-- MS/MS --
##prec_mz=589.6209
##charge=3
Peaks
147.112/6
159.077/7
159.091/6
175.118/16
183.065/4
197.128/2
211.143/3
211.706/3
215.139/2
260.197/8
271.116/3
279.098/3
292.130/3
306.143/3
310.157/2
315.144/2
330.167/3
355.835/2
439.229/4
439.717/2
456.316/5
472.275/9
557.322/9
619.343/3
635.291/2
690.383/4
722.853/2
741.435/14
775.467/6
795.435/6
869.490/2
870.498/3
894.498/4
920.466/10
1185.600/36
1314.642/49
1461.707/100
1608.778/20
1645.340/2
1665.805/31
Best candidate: TGFFEYQAIRDTYR - 99%
Calculated monoisotopic mass: 1765.8424 Da
Precursor error: -0.9 ppm
Explained intensity: 67%
Backbone bonds with an ion: 7 of 13
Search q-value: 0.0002
Neutral mass: 1765.841 Da
Explained peaks: y1 175.118; y3 439.229; y9 1185.600; y10 1314.642; y11 1461.707; y12 1608.778; y13 1665.805; b2 159.077; b3 306.143; y11-NH3 2+ 722.853; int YQ 292.130

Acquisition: Organism of origin: Caenorhabditis elegans. RNA pulldown study to find proteins that read 5-methylcytosine (m5C) and its oxidised derivatives (hm5C, hm5Cm, f5C) in C. elegans. Biotinylated RNA baits carrying modified cytosines in single-strand, double-strand and loop contexts were incubated with whole-worm lysates from gravid adults, with beads-only and unmodified-C baits as controls, in biological triplicate. Sample details: material: whole worm lysate, RNA bait pulldown; time: gravid adult; medium: NGM plates with E. coli HB101. Proteins were cut into peptides with trypsin. The mass spectrometer was Q Exactive. Where isotope peaks gave a fragment's charge, it was converted to its singly charged m/z.